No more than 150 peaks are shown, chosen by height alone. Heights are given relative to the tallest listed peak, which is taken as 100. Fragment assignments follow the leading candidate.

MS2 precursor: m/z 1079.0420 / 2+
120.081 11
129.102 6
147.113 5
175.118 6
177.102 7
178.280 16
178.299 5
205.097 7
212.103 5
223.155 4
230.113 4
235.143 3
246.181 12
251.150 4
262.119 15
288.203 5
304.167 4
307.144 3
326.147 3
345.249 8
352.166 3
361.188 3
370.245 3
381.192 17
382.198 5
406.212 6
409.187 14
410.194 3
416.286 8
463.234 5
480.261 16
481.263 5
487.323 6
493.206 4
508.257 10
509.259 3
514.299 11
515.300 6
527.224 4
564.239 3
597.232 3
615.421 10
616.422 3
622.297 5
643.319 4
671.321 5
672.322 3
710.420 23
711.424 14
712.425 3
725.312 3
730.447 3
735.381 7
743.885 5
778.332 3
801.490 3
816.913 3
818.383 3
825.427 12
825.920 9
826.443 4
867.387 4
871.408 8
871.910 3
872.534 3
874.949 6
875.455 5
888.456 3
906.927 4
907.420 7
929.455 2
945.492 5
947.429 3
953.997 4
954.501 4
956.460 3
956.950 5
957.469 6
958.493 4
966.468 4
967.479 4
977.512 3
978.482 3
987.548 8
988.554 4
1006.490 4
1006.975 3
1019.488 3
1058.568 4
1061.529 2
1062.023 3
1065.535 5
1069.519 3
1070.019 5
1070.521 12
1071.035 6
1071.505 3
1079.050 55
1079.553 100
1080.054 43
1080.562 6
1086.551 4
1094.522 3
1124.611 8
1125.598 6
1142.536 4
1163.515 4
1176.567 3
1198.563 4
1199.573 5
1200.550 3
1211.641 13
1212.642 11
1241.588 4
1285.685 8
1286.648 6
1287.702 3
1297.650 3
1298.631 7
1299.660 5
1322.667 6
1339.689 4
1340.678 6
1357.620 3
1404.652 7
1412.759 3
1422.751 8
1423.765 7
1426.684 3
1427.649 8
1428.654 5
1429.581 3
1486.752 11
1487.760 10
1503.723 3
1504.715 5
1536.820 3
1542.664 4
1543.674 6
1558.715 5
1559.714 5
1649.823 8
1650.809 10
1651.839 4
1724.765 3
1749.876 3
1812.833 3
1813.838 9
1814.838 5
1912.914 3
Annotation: 147.113 y1 | 246.181 y2 | 345.249 y3 | 416.286 y4 | 487.323 y5 | 615.421 y6 | 730.447 y7 | 801.490 y8 | 872.534 y9 | 987.548 y10 | 1124.611 y11 | 1211.641 y12 | 1339.689 y13 | 1486.752 y14 | 743.885 y14++ | 1649.823 y15 | 825.427 y15++ | 874.949 y16++ | 205.097 b2 | 262.119 b3 | 409.187 b4 | 508.257 b5 | 671.321 b6 | 818.383 b7 | 1427.649 b13 | 1542.664 b14 | 871.408 b16++ | 1812.833 b17 | 906.927 b17++ | 956.460 b18++ | 129.102 y1-H2O | 1322.667 y13-NH3 | 735.381 y14-NH3++ | 816.913 y15-NH3++ | 1724.765 b16-NH3 | 177.102 a2 | 381.192 a4 | 480.261 a5 | 1070.019 precursor-H2O++ | 1070.521 precursor-NH3++ | 304.167 internal GFV | 352.166 internal FGF | 370.245 internal KAAV | 120.081 immonium F | 382.198 a4 13C | 410.194 b4 13C | 481.263 a5 13C | 509.259 b5 13C | 616.422 y6 13C | 672.322 b6 13C | 871.910 b16++ 13C | 875.455 y16++ 13C | 988.554 y10 13C | 1212.642 y12 13C | 1428.654 b13 13C | 1487.760 y14 13C | 1543.674 b14 13C
Sequences that fit:
#1 GFGFVYFQSHDAADKAAVVK, confident
Elemental formula: C101H145N25O28
Monoisotopic mass: 2156.0691 Da
Precursor error: +0.2 ppm
Protein: Heterogeneous nuclear ribonucleoprotein A0 (Hnrnpa0, Q9CX86)
Protein positions: 140-159
Observed mass: 2156.069 Da

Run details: Sample organism: Mus musculus. Recorded for this sample: material: chromatoid body from testis; genotype: control (Smg6 floxed, Ngn3-Cre negative); extract: DDX4 immunoprecipitation (chromatoid body isolation). The protease used was trypsin. Acquisition: HCD on LTQ Orbitrap Elite.